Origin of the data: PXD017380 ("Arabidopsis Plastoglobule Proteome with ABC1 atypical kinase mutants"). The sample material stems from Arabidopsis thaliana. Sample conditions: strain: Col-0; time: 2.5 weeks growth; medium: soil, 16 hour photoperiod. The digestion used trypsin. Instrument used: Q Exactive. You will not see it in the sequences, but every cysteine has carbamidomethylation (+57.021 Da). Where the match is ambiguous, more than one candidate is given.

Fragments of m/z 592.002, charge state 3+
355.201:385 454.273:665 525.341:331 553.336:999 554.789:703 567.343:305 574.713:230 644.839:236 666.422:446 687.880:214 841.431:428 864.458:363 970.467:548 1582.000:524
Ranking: {"VPTGVVIPFGSM(+15.99)ELALK": "90%"}
Formula: C82H136N18O23S
Theoretical neutral mass: 1772.9746 Da
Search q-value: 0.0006
Observed mass: 1772.984 Da
Order taken from the database: V1-G4, P8-F9, G10-K17
Matched peaks: 553.336 -> b6+, 554.789 -> y10++, 454.273 -> b5+, 666.422 -> b7+, 355.201 -> b4+, 864.458 -> y8+, 525.341 -> a6+